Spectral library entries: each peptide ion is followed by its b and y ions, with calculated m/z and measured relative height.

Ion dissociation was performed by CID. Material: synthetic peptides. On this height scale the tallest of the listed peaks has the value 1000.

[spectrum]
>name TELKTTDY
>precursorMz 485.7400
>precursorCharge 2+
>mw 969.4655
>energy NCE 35
peak;m/z;相対強度;帰属
1;182.081;240;y1
2;231.098;490;b2
3;297.108;80;y2
4;344.182;80;b3
5;370.695;20;y6++
6;395.203;190;b7++
7;398.156;20;y3
8;472.277;40;b4
9;499.203;30;y4
10;573.324;20;b5
11;627.298;200;y5
12;674.372;70;b6
13;740.383;1000;y6
14;789.399;410;b7
15;869.425;20;y7

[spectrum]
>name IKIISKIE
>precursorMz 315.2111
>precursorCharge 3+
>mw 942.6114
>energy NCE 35
peak;m/z;相対強度;帰属
1;148.060;42;y1
2;234.681;62;b4++
3;238.639;62;y4++
4;242.186;62;b2
5;261.145;31;y2
6;278.197;21;b5++
7;295.181;31;y5++
8;342.244;21;b6++
9;351.723;31;y6++
10;355.270;42;b3
11;389.239;94;y3
12;398.786;83;b7++
13;415.771;1000;y7++
14;468.354;21;b4
15;476.271;542;y4
16;589.356;21;y5

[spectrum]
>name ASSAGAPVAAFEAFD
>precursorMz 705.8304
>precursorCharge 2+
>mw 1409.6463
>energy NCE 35
peak;m/z;相対強度;帰属
1;281.113;60;y2
2;317.146;10;b4
3;352.150;30;y3
4;374.167;20;b5
5;445.204;310;b6
6;481.193;110;y4
7;542.257;20;b7
8;628.261;340;y5
9;641.325;270;b8
10;712.362;20;b9
11;770.336;300;y7
12;783.400;230;b10
13;869.404;20;y8
14;930.468;140;b11
15;966.457;1000;y9
16;1037.494;40;y10
17;1059.510;70;b12
18;1094.515;50;y11
19;1130.548;230;b13
20;1165.552;40;y12

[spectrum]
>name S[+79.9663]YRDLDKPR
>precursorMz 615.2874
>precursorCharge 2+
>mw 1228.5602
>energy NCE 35
peak;m/z;相対強度;帰属
1;175.119;10;y1
2;272.172;50;y2
3;400.267;1000;y3
4;415.658;20;b6++
5;450.257;110;y7++
6;487.170;50;b3
7;515.294;40;y4
8;528.232;30;b8++
9;531.788;900;y8++
10;602.197;70;b4
11;628.378;120;y5
12;715.281;20;b5
13;743.405;50;y6
14;830.308;390;b6
15;958.403;40;b7
16;1055.456;20;b8

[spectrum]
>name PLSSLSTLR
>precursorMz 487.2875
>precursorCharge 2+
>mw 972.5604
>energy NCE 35
peak;m/z;相対強度;帰属
1;175.119;30;y1
2;211.144;160;b2
3;288.203;20;y2
4;295.187;20;y5++
5;298.176;70;b3
6;338.703;40;y6++
7;382.219;20;y7++
8;385.208;20;b4
9;389.251;40;y3
10;438.761;10;y8++
11;476.283;190;y4
12;498.292;20;b5
13;585.324;20;b6
14;589.367;80;y5
15;676.399;150;y6
16;763.431;1000;y7
17;876.515;80;y8

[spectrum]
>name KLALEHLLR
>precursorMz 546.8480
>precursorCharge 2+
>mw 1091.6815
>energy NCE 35
peak;m/z;相対強度;帰属
1;175.119;90;y1
2;213.657;10;b4++
3;242.186;50;b2
4;269.677;20;y4++
5;278.179;30;b5++
6;288.203;100;y2
7;313.223;40;b3
8;334.198;30;y5++
9;346.708;20;b6++
10;390.740;120;y6++
11;401.287;120;y3
12;403.250;70;b7++
13;426.307;320;b4
14;459.792;40;b8++
15;482.801;410;y8++
16;538.346;1000;y4
17;555.350;60;b5
18;667.389;420;y5
19;692.409;130;b6
20;780.473;310;y6
21;805.493;60;b7
22;851.510;800;y7
23;918.577;130;b8
24;964.594;400;y8

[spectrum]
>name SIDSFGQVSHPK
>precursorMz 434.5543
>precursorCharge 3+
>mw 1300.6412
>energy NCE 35
peak;m/z;相対強度;帰属
1;201.123;60;b2
2;381.224;10;y3
3;468.257;10;y4
4;493.756;40;y9++
5;551.270;1000;y10++
6;578.275;20;b11++
7;607.272;20;b6

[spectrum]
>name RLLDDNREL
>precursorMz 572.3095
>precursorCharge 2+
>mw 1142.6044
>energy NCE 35
peak;m/z;相対強度;帰属
1;383.277;50;b3
2;442.241;130;b7++
3;498.303;560;b4
4;506.762;130;b8++
5;531.289;1000;y4
6;613.330;880;b5
7;646.315;360;y5
8;727.373;20;b6
9;761.342;30;y6
10;874.427;30;y7
11;987.511;40;y8